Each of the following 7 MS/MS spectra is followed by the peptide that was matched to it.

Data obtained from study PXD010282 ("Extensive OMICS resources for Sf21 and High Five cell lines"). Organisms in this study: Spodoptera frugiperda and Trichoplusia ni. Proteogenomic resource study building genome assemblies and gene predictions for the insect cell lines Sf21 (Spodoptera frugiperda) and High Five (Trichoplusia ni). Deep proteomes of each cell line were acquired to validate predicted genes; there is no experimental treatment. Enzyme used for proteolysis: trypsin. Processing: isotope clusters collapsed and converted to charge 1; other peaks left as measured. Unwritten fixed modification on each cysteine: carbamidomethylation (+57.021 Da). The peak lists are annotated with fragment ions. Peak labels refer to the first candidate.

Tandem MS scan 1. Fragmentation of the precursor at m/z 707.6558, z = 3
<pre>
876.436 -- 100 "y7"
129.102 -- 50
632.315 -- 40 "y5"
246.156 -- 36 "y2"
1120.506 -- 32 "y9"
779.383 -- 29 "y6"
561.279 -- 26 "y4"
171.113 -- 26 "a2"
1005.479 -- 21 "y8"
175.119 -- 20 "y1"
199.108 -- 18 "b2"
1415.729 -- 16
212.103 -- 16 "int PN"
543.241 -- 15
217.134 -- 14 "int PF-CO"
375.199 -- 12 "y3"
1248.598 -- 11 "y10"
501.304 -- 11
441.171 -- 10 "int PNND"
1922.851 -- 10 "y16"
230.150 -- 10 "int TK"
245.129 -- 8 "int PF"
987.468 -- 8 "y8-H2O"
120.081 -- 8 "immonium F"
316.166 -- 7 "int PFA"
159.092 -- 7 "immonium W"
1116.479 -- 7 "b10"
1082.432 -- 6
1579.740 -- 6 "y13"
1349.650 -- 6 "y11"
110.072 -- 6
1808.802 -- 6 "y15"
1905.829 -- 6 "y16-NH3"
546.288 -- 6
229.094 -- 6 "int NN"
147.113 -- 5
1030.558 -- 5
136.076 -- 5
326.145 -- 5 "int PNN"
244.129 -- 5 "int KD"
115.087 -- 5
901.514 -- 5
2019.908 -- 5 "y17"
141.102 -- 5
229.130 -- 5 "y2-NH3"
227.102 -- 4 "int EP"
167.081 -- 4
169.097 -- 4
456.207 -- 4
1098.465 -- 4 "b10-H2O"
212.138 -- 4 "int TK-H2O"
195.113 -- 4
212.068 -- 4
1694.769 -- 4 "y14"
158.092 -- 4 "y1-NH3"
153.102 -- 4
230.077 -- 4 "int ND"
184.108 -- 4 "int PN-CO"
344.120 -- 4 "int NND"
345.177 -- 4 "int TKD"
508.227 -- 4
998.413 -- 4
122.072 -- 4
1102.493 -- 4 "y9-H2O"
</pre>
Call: TPNNDTETKDEPFAWEAR (very high)
Theoretical neutral mass: 2119.9447 Da
Bonds covered: 16 of 17

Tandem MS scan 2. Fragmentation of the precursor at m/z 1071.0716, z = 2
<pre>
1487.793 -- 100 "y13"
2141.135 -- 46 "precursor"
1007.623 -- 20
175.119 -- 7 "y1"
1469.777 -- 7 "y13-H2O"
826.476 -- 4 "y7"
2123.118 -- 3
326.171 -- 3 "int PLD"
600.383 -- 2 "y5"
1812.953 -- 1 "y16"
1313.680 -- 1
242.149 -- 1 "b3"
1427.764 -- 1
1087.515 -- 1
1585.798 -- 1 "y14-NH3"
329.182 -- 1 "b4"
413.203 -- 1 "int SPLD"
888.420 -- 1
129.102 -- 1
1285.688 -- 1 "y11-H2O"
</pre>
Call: GALSPLDPSSFSRPEQAIIR (high)
Theoretical neutral mass: 2140.1277 Da
Bonds covered: 6 of 19

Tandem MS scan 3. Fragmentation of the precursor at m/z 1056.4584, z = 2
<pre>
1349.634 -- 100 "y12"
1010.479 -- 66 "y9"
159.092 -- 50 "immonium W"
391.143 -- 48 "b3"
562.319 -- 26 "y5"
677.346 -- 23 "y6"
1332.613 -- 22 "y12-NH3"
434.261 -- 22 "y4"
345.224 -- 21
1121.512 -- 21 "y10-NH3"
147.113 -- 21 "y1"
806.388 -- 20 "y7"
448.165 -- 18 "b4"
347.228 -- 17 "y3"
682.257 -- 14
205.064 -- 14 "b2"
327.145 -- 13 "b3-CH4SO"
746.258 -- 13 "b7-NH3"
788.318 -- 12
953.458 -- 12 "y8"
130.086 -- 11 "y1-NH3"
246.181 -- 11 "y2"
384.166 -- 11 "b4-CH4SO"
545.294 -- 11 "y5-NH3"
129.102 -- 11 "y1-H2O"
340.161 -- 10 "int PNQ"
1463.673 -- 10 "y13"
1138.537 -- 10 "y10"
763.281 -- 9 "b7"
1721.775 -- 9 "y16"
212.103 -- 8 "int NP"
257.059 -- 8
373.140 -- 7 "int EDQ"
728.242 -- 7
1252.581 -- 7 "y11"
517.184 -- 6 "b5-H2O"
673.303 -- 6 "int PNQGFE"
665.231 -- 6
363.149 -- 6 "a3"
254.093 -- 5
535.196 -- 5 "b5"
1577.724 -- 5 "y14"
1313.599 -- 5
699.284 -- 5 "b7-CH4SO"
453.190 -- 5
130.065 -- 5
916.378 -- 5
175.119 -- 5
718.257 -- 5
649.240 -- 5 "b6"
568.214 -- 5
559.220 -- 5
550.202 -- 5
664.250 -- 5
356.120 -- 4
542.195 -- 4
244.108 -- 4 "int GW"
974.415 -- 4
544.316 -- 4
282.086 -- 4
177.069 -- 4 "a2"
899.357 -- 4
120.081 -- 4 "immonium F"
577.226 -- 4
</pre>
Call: M[Oxidation]GWGSNNPNQGFEDQSTVK (very high)
Theoretical neutral mass: 2110.9014 Da
Bonds covered: 17 of 18

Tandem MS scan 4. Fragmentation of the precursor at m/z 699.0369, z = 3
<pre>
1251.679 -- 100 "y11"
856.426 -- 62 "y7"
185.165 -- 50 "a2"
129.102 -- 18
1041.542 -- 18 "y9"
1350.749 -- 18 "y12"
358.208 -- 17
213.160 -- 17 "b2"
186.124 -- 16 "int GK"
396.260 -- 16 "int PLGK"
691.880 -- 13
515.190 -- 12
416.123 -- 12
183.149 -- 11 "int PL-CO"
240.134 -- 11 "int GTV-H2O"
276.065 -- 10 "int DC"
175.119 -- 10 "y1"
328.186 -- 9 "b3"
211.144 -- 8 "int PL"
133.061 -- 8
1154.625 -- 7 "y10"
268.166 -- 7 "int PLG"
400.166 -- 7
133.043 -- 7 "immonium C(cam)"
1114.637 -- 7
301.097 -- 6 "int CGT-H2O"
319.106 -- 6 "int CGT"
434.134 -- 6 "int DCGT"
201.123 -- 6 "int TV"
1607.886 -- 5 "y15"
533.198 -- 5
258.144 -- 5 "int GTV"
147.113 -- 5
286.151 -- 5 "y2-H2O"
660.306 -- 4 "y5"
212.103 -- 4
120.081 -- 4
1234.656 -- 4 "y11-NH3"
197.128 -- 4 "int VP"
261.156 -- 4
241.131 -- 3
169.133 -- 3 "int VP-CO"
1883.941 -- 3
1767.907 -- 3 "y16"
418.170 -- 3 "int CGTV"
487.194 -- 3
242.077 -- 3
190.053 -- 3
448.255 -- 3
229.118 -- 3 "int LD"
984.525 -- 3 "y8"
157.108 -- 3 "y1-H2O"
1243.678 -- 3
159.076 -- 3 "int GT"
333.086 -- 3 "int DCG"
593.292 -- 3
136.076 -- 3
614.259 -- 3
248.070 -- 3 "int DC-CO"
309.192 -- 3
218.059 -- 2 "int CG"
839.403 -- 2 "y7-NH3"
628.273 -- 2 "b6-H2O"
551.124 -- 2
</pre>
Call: VLDCGTVVPLGKPVQNNER (very high)
Theoretical neutral mass: 2094.0892 Da
Bonds covered: 11 of 18

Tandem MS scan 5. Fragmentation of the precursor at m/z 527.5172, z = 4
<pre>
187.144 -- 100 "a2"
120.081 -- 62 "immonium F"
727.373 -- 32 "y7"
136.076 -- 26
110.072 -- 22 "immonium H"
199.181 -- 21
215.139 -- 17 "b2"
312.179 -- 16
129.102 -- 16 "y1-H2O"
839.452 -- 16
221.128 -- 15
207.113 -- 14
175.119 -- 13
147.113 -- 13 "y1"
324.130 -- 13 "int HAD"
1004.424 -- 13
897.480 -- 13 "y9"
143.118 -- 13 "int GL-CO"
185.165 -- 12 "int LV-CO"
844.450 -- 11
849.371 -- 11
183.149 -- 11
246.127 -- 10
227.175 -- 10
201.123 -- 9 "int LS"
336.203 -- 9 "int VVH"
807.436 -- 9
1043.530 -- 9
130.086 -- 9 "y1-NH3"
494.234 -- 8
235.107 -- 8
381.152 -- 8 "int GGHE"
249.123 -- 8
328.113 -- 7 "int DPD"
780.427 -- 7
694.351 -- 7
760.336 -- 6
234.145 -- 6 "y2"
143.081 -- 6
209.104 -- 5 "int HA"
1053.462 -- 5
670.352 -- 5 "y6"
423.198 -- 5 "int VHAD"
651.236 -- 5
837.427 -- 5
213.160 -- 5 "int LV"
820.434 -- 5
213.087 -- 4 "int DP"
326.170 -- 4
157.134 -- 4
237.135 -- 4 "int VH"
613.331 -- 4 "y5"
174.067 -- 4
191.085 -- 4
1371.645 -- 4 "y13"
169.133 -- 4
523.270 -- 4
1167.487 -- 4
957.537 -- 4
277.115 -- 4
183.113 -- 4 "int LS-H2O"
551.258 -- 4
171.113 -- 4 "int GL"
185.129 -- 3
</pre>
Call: TLVVHADPDDFGLGGHELSK (high)
Theoretical neutral mass: 2106.0382 Da
Bonds covered: 8 of 19

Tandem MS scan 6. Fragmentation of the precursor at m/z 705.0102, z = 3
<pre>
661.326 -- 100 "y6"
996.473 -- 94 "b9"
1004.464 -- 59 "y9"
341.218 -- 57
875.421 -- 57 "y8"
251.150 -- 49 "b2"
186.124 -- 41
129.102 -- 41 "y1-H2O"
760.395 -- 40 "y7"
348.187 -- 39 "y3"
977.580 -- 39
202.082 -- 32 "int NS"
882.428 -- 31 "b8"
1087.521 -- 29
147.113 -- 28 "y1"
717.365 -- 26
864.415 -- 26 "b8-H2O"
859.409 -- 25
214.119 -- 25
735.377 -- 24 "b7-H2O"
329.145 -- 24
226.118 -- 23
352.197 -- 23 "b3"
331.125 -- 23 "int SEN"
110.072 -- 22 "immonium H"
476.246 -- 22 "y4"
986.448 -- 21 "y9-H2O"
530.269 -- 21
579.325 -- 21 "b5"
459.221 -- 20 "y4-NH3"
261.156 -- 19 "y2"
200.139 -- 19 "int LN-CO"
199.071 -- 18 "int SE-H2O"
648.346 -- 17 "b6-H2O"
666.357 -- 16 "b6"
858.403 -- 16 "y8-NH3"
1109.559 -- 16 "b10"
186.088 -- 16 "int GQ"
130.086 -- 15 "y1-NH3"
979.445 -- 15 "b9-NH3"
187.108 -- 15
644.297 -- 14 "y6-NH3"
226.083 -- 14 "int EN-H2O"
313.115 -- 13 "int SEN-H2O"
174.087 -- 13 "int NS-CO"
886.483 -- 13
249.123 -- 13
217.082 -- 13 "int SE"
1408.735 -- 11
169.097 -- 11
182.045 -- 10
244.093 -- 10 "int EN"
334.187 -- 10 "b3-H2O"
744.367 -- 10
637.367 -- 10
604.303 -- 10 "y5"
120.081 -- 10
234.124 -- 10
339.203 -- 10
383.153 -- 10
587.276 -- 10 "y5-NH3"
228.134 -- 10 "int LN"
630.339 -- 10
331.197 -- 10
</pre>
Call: LHTLNSSENIEDVGQQSNK (very high)
Theoretical neutral mass: 2112.0083 Da
Bonds covered: 15 of 18

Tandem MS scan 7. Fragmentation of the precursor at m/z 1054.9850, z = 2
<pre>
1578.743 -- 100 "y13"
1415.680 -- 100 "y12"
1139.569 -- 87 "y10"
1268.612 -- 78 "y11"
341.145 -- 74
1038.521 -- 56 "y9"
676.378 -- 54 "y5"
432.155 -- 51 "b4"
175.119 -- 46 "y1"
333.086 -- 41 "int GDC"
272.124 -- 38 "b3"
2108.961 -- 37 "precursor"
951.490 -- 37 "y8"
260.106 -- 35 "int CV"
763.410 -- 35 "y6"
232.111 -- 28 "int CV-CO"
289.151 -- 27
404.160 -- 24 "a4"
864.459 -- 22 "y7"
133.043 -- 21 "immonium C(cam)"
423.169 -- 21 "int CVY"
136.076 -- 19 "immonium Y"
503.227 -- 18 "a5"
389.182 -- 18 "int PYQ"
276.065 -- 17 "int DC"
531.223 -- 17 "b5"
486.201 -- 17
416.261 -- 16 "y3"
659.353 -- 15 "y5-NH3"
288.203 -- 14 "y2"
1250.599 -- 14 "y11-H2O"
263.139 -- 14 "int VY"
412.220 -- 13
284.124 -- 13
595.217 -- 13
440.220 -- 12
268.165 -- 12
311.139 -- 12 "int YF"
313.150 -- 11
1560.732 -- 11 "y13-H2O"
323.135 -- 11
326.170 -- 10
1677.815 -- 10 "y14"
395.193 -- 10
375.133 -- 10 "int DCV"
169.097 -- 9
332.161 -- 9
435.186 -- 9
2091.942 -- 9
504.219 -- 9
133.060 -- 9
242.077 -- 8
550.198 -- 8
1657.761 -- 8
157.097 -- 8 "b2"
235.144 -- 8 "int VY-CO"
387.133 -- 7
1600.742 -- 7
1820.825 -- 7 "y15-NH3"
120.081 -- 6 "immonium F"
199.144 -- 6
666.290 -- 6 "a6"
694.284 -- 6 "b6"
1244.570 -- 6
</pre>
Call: VGDCVYFETSSTSPYQIR (very high)
Theoretical neutral mass: 2107.9521 Da
Bonds covered: 15 of 17